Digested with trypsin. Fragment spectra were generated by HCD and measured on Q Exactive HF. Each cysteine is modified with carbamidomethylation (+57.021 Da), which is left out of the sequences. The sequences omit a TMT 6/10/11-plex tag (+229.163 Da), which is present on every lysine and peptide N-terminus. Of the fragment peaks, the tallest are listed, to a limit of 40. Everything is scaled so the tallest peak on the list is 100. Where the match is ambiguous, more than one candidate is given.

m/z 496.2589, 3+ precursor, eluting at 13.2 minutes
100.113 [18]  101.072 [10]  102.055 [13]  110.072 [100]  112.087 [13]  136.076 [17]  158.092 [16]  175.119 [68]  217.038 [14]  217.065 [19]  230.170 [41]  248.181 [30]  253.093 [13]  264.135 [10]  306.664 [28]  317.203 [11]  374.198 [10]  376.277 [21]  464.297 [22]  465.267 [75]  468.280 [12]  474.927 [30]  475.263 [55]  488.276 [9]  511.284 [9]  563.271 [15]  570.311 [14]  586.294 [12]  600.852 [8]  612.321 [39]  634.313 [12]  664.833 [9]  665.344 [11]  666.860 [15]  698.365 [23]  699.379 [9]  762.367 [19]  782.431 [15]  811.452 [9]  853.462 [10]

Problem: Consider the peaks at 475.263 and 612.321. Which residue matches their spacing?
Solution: They sit 137.058 apart, and that matches histidine (H) (residue mass 137.059).

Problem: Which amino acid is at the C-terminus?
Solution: R = arginine.

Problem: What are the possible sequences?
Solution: DM[+15.9949]AAAGLHSNVR (prob. 99%)

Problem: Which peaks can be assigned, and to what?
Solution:
175.12 y1
475.26 y4
612.32 y5
306.66 y5(2+)
782.43 y7
853.46 y8
563.27 b3
634.31 b4
762.37 b6
158.09 y1-NH3
570.31 b4-CH4SO
698.37 b6-CH4SO
811.45 b7-CH4SO
317.20 a1
474.93 precursor-CH4SO(3+)
110.07 imm(H)
112.09 imm(R-NH3)
230.17 whole tag

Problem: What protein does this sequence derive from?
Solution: Anaphase promoting complex subunit 7 (Anapc7, D3ZIT4), residues 76 to 87.

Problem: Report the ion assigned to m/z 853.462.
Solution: Peak at m/z 853.462, assigned y8: the last 8 residues (AGLHSNVR), charge 1+.